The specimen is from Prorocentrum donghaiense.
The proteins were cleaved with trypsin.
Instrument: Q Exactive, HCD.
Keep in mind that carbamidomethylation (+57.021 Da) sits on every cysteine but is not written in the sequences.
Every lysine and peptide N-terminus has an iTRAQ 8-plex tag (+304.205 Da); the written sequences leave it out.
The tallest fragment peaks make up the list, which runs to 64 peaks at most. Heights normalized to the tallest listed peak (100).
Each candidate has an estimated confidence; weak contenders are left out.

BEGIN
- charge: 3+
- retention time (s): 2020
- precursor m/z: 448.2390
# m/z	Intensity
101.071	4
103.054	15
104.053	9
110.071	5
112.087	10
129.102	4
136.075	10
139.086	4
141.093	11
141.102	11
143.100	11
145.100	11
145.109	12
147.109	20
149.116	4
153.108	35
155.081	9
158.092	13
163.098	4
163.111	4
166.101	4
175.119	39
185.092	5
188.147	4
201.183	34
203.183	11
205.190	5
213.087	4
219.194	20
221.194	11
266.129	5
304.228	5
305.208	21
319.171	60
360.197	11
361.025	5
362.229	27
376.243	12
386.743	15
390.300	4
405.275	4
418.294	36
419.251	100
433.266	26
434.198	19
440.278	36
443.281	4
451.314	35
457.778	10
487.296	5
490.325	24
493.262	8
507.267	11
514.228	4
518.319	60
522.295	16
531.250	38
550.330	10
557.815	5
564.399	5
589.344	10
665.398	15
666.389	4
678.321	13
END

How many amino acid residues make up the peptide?
It contains 9 residues.

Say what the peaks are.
{"175.119": "y1", "319.171": "y3", "434.198": "y4", "531.250": "y5", "266.129": "y5(2+)", "678.321": "y6", "419.251": "b1", "518.319": "b2", "665.398": "b3", "158.092": "y1-NH3", "514.228": "y5-NH3", "490.325": "a2", "112.087": "R-NH3 immonium"}

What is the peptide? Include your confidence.
NVFFPDGSR - confident, 99%

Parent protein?
Uncharacterized protein (PCOR1329_LOCUS80949, A0ABN9Y2A2, Prorocentrum cordatum), residues 40 to 48.

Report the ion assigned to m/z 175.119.
At m/z 175.119: y1, corresponding to the last residue (R), charge 1+.

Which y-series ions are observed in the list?
y1, y3, y4, y5 and y6.